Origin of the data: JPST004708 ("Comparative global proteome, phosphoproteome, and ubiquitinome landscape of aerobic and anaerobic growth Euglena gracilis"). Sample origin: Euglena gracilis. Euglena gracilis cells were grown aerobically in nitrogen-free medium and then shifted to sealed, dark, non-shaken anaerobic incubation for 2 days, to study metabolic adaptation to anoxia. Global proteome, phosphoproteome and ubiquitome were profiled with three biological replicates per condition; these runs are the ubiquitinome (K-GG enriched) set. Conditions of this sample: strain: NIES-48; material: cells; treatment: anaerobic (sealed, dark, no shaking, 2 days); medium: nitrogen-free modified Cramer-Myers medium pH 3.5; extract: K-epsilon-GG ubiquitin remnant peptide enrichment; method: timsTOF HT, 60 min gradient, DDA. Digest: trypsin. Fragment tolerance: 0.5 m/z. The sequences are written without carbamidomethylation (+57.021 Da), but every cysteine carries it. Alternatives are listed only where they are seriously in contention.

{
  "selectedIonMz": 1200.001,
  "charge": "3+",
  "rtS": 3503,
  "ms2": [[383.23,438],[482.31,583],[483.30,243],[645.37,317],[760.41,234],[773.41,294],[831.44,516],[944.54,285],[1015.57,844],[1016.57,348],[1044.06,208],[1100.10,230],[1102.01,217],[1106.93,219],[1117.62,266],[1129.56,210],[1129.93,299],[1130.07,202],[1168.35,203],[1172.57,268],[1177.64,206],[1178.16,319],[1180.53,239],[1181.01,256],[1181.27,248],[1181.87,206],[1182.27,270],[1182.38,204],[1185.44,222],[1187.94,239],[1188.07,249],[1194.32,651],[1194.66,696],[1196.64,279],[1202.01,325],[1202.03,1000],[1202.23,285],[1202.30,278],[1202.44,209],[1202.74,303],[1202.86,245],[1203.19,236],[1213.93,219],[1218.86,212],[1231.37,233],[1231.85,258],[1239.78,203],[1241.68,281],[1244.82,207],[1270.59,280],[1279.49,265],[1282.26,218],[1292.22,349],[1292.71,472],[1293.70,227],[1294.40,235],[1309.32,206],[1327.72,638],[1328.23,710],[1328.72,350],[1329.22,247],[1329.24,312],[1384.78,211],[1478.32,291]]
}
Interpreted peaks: y(21)^2 1100.10, y(23)^2 1177.64, y(24)^2 1241.68, y(25)^2 1292.71, y(26)^2 1327.72, y(33)^3 1129.56, b(4) 383.23, b(5) 482.31, b(6) 645.37, b(7) 760.41, b(8) 831.44, b(9) 944.54, b(10) 1015.57, b(12) 1244.82, b(24)-18^2 1231.37, precursor-18^3 1194.32, b(5) iso1 483.30, b(10) iso1 1016.57
Rank 1: VLVAVYDALATQGVLLEGTLLKPNM(ox)VTPGVDSGIK, fairly high, 90%
Modifications: oxidation on M25; Explained intensity: 34%; Backbone bonds with an ion: 11 of 34; Observed mass: 3596.981 Da